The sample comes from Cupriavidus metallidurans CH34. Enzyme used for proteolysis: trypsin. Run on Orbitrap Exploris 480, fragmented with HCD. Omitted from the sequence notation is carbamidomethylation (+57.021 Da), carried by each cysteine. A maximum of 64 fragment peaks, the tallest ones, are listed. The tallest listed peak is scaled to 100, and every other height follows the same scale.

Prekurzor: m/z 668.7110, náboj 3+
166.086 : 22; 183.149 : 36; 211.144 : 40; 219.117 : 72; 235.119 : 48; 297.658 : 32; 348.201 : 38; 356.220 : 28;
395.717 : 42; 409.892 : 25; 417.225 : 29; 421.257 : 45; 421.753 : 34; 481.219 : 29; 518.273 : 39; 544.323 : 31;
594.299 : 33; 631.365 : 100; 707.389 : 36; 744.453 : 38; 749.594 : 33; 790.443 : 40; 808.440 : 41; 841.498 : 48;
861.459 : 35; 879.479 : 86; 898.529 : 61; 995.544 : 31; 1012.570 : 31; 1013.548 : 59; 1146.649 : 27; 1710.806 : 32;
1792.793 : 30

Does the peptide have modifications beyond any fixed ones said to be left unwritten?
Yes. To report: oxidation on M1.

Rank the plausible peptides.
{"M(+15.99)VPHLITALNGPLLELEK": 0.99}

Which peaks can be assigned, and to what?
mz,ion
183.149,PL-CO internal
211.144,PL internal
219.117,a2
235.119,PH internal
297.658,b5++
348.201,PHL internal
356.220,LLE internal
395.717,b7-H2O++
417.225,b4-CH4SO
421.257,y7++
481.219,b4
518.273,y4
594.299,b5
631.365,y5
707.389,b6
744.453,y6
790.443,b7-H2O
808.440,b7
841.498,y7
861.459,b8-H2O
879.479,b8
898.529,y8
995.544,y9-NH3
1012.570,y9

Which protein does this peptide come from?
Glutamate-cysteine ligase (gshA, Q1LRU8), residues 1 to 18.

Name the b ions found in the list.
b4, b5, b6, b7 and b8.